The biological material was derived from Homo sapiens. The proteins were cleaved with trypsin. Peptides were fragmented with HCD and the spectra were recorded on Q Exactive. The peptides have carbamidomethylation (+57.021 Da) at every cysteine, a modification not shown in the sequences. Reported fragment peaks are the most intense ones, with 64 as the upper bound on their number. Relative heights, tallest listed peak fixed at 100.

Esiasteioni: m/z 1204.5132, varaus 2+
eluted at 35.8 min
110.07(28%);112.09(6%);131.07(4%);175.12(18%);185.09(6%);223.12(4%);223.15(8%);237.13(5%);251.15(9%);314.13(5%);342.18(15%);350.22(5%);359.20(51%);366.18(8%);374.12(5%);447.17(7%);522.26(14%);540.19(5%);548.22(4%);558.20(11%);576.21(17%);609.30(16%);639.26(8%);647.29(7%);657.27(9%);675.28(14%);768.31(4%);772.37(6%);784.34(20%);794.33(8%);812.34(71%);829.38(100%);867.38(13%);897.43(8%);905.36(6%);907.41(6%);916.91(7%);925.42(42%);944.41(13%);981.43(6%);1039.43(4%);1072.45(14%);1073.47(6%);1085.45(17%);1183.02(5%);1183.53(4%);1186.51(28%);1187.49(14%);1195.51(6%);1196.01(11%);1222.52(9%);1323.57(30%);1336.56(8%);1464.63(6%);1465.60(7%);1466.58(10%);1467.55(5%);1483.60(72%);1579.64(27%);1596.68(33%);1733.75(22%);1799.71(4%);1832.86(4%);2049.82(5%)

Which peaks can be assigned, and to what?
y1	175.12
y3	359.20
y4	522.26
y5	609.30
y6	772.37
y7	829.38
y8	944.41
y9	1072.45
y10	1186.51
y11	1323.57
y12	1483.60
y13	1596.68
y14	1733.75
y14^2	867.38
y15^2	916.91
y16^2	981.43
b4	447.17
b5	576.21
b6	675.28
b7	812.34
b8	925.42
b9	1085.45
b10	1222.52
b11	1336.56
b12	1464.63
b13	1579.64
b15	1799.71
b17	2049.82
y3-NH3	342.18
y12-H2O	1465.60
y12-NH3	1466.58
b2-H2O	185.09
b3-H2O	314.13
b5-H2O	558.20
b6-H2O	657.27
b7-H2O	794.33
b8-H2O	907.41
a6	647.29
a7	784.34
a8	897.43
parent-H2O^2	1195.51
parent-NH3^2	1196.01
internal HI-CO	223.15
internal VH	237.13
internal HI	251.15
internal VHI	350.22
internal EVH	366.18
internal EDE	374.12
internal CHNQ	540.19
imm(H)	110.07
imm(R-NH3)	112.09

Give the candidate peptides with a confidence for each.
TTEDEVHICHNQDGYSYPSR - 99%